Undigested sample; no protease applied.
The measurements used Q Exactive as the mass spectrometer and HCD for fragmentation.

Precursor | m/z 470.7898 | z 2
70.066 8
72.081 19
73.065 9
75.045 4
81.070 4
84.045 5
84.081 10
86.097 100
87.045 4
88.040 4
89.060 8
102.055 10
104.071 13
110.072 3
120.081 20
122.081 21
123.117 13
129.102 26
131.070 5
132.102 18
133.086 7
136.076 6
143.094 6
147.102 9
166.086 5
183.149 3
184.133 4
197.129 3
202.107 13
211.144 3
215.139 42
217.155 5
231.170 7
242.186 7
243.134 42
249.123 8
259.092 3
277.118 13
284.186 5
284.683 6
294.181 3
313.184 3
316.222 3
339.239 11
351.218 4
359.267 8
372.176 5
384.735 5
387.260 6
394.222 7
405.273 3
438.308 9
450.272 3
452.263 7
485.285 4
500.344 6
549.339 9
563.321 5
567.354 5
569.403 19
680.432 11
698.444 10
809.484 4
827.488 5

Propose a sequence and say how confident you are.
IEEKLPVI
Assignment confidence: fairly high
Alternatives: IEELKVIP [very low]

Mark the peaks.
86.10 is immonium L/I, 243.13 is b2, 215.14 is a2, 569.40 is y5, 72.08 is immonium V, 132.10 is y1, 339.24 is KLP internal, 680.43 is y6-H2O, 102.06 is immonium E, 84.08 is immonium K-NH3, 698.44 is y6, 438.31 is KLPV internal, 70.07 is immonium P, 242.19 is KL internal, 231.17 is y2, 84.05 is immonium E-H2O, 372.18 is b3, 827.49 is y7, 809.48 is b7, 211.14 is LP internal, 183.15 is LP-CO internal, 259.09 is EE internal, 197.13 is PV internal

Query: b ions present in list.
b2, b3 and b7.